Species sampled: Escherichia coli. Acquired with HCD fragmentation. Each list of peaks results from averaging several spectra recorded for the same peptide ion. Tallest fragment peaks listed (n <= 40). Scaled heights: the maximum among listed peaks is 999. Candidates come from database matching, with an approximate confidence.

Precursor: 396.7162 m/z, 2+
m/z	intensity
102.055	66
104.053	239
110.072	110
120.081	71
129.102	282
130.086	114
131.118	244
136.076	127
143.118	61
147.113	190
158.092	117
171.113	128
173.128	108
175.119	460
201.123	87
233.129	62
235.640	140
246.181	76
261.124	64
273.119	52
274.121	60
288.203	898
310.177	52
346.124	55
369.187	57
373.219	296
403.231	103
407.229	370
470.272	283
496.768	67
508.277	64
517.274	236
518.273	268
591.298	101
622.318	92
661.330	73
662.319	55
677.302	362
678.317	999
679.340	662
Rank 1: IGNTPYK, 0.99
Molecular formula: C36H57N9O11
Share of listed intensity explained: 29%
Backbone bonds with an ion: 6 of 6
From protein: Uncharacterized lipoprotein YeaY (yeaY, P0AA91)
Position in protein: 129-135
Protein's organism: Escherichia coli
Order taken from the database: none
Fragment annotation:
129.102: y(1)-H2O+
130.086: y(1)-NH3+
136.076: immonium Y
143.118: a(2)+
147.113: y(1)+
171.113: b(2)+
273.119: int(GNT)
310.177: y(2)+
407.229: y(3)+
508.277: y(4)+
622.318: y(5)+
661.330: y(6)-H2O+
662.319: y(6)-NH3+
679.340: y(6)+